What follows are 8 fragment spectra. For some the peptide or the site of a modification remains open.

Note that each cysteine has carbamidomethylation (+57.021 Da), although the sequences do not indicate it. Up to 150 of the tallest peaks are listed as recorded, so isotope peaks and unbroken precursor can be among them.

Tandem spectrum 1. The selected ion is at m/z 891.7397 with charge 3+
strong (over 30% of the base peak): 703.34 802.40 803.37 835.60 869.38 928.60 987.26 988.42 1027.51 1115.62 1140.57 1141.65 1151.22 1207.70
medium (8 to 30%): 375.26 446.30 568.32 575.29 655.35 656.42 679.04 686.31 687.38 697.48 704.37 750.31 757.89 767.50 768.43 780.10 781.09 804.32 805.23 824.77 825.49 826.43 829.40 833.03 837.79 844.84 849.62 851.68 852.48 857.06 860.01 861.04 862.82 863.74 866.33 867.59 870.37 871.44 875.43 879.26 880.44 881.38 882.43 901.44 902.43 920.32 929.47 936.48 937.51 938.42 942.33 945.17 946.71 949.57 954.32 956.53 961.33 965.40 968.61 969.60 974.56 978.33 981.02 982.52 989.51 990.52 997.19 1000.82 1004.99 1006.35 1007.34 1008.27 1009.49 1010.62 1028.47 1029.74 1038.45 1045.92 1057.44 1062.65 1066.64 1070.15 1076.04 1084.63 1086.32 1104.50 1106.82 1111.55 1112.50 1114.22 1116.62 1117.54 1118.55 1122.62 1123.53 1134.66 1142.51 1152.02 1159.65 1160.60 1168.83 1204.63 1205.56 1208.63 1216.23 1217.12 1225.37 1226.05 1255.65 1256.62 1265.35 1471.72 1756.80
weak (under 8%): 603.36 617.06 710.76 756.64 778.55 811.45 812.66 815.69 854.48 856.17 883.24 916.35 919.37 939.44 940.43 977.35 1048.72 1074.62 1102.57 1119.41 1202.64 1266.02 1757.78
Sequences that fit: unknown

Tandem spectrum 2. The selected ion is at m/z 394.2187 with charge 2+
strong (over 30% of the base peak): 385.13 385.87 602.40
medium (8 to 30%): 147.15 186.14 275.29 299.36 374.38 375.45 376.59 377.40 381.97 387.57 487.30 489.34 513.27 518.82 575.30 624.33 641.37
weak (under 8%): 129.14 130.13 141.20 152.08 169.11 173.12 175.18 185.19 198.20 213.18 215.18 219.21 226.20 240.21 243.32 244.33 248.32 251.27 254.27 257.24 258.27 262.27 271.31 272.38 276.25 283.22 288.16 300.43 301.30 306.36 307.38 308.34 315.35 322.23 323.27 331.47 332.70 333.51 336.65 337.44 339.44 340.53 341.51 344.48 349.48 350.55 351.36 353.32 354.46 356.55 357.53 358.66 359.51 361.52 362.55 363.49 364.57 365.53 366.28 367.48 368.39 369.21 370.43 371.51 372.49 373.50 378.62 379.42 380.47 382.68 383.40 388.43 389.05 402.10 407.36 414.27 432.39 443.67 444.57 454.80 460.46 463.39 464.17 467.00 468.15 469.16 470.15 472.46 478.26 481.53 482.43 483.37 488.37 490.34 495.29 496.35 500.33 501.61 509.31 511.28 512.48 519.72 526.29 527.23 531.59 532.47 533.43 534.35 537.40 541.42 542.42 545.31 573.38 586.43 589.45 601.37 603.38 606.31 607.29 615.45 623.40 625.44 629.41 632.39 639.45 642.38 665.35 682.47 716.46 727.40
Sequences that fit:
1) ANINVEK	probable
2) DGQLVQK	unlikely
Explained peaks, assuming the first:
147.15,y1
169.11,b2-NH3
186.14,b2
299.36,b3
385.13,precursor-H2O²⁺
489.34,y4
490.34,y4 M+1
495.29,b5-NH3
496.35,b5-NH3 M+1
602.40,y5
603.38,y5 M+1
623.40,b6-H2O
624.33,b6-NH3
625.44,b6-NH3 M+1
641.37,b6
642.38,b6 M+1
716.46,y6

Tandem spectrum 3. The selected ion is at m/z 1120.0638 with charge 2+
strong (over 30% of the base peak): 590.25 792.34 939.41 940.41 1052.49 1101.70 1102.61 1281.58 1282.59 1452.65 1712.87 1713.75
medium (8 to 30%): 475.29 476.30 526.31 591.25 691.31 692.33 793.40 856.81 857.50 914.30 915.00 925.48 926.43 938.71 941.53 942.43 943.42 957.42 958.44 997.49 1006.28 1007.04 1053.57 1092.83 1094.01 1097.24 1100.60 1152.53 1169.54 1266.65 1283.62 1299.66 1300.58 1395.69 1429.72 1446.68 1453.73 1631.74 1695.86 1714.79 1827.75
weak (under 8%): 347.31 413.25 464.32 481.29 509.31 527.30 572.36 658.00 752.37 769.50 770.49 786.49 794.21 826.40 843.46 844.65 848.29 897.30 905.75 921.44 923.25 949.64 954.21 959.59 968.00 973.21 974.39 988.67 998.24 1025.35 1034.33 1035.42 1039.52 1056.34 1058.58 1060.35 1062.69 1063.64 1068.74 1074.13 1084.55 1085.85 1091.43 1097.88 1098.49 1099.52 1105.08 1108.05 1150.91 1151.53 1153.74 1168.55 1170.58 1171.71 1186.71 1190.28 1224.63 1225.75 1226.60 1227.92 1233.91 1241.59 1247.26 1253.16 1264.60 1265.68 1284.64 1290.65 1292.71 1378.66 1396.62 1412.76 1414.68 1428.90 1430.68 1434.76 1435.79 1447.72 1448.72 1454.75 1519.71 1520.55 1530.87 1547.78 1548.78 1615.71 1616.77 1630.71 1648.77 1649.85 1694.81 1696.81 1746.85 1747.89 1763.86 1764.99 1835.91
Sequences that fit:
1) NPSLDNRCLKVDSISHLDR	unlikely
2) RRQYRPVMVNTTM(ox)TDAQR	unlikely
Explained peaks, assuming the first:
509.31,b5-H2O
856.81,y14²⁺
925.48,y8-NH3
939.41,b8-H2O
940.41,b8-H2O M+1
957.42,b8
958.44,b8 M+1
1052.49,b9-H2O
1151.53,y10-H2O
1152.53,y10-NH3
1169.54,y10
1265.68,y11-NH3
1282.59,y11
1283.62,y11 M+1
1395.69,b12-NH3
1396.62,b12-NH3 M+1
1412.76,b12
1694.81,y14-H2O
1695.86,y14-NH3
1696.81,y14-NH3 M+1
1712.87,y14
1713.75,y14 M+1
1827.75,y15

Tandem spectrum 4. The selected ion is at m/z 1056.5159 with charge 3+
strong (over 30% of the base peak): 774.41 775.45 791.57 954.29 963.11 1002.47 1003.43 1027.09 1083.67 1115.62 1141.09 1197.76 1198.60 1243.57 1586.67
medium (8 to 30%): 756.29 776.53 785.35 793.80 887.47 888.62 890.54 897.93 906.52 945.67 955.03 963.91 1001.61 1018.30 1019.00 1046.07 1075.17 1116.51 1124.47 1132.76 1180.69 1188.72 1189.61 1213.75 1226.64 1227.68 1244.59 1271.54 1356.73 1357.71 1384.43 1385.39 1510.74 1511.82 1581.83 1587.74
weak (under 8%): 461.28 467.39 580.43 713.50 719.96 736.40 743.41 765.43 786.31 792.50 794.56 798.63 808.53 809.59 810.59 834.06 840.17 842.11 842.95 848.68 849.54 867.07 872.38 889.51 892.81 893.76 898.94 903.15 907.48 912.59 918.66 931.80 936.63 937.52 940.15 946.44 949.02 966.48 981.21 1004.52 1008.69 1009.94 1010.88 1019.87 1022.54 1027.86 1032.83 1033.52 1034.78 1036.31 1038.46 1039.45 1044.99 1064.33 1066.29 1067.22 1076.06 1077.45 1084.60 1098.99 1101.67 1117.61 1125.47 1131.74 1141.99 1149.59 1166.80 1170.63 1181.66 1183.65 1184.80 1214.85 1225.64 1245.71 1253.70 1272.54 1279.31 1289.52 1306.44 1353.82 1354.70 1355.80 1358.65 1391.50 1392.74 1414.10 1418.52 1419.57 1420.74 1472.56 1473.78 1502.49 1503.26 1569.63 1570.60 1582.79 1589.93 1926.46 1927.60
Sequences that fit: not identified

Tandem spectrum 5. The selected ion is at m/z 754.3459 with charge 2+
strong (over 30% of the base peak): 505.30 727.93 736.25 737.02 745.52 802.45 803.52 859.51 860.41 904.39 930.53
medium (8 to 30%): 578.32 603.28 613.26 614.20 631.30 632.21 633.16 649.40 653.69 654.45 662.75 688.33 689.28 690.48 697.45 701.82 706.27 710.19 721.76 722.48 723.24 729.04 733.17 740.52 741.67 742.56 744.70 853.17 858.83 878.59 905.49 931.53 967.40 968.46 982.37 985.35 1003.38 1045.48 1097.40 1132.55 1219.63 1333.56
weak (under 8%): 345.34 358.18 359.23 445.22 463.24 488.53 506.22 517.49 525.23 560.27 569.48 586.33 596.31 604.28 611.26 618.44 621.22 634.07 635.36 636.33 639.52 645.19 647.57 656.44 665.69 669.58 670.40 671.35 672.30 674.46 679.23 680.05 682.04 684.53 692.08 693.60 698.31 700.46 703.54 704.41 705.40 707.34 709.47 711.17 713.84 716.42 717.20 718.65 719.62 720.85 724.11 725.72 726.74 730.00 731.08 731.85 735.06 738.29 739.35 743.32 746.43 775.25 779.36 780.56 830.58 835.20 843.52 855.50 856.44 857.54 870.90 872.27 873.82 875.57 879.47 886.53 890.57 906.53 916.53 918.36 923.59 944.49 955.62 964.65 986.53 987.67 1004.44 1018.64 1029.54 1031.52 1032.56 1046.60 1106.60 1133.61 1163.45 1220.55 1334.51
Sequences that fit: unassigned

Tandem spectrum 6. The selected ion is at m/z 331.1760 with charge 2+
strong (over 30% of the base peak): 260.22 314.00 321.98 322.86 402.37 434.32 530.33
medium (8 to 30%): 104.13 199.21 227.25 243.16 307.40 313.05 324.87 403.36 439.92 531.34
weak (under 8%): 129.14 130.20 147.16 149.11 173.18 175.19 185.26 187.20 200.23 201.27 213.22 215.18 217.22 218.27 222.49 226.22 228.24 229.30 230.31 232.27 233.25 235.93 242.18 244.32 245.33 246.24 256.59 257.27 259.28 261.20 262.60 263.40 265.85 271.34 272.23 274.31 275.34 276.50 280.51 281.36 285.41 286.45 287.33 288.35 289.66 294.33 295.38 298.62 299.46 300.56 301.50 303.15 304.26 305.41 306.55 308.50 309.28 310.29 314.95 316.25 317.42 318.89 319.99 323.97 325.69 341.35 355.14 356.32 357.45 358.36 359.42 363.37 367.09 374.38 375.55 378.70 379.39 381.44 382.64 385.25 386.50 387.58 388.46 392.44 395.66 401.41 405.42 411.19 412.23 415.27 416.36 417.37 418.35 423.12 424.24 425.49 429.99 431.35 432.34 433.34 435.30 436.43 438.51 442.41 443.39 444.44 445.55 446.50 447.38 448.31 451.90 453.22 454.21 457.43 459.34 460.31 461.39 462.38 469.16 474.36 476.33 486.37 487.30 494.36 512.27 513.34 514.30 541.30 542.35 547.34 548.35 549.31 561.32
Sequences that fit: unidentified

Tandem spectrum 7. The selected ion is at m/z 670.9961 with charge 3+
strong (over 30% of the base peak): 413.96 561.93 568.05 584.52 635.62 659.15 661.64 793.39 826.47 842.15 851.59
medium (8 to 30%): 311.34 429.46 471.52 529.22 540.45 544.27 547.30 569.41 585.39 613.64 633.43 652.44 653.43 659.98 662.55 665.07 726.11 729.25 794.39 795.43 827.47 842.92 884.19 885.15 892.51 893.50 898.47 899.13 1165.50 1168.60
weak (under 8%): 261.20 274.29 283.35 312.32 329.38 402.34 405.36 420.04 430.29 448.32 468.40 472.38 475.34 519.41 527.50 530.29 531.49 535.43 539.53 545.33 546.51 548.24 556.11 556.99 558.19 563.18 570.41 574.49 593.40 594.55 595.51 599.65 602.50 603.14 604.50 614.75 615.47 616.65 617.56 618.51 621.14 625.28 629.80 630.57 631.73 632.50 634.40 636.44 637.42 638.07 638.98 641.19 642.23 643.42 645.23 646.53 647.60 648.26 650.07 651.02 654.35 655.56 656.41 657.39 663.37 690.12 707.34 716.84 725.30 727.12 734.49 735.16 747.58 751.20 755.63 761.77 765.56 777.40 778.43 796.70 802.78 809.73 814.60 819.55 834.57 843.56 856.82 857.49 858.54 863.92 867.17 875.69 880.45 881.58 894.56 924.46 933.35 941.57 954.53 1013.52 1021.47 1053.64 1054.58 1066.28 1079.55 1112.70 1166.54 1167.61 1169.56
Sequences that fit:
1) QSLPERPYVDPNAPGEGGK	likely
Explained peaks:
261.20,y3
413.96,y9²⁺
471.52,y10²⁺
544.27,y6
545.33,y6 M+1
561.93,y16³⁺
584.52,b10-H2O²⁺
665.07,precursor-H2O³⁺
729.25,y8 or y14²⁺
793.39,y15²⁺
826.47,y9
827.47,y9 M+1
842.15,y16²⁺
898.47,y17²⁺

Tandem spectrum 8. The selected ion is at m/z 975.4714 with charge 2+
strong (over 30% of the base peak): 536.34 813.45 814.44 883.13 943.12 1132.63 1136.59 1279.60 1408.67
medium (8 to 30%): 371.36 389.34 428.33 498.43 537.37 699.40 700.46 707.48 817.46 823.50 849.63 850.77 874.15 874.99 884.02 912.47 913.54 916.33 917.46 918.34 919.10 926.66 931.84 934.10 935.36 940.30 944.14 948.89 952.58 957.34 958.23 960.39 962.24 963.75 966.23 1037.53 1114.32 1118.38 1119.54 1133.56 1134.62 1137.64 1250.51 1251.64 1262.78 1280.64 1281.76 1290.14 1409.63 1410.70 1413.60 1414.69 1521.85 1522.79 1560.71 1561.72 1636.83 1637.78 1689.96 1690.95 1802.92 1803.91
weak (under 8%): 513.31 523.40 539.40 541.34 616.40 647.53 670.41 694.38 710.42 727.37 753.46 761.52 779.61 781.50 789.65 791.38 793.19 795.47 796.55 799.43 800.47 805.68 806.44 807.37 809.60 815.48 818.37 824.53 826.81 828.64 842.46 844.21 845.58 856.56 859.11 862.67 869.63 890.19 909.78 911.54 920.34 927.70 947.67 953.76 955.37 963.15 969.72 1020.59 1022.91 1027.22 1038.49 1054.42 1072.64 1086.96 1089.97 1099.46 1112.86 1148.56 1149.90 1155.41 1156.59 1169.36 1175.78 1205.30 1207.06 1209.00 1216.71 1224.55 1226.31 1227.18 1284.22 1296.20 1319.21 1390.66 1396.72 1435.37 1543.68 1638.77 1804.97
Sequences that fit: none found

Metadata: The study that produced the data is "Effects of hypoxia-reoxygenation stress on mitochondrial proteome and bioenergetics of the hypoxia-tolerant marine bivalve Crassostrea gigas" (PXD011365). The origin of the sample is Magallana gigas. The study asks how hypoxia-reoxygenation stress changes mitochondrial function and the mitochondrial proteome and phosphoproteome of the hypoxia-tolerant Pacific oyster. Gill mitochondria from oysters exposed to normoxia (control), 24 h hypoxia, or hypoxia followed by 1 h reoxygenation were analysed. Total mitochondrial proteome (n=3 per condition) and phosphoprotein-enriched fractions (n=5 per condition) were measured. The peptides come from proteins digested with trypsin. Fragment masses are of low resolution, good to about 0.5 m/z.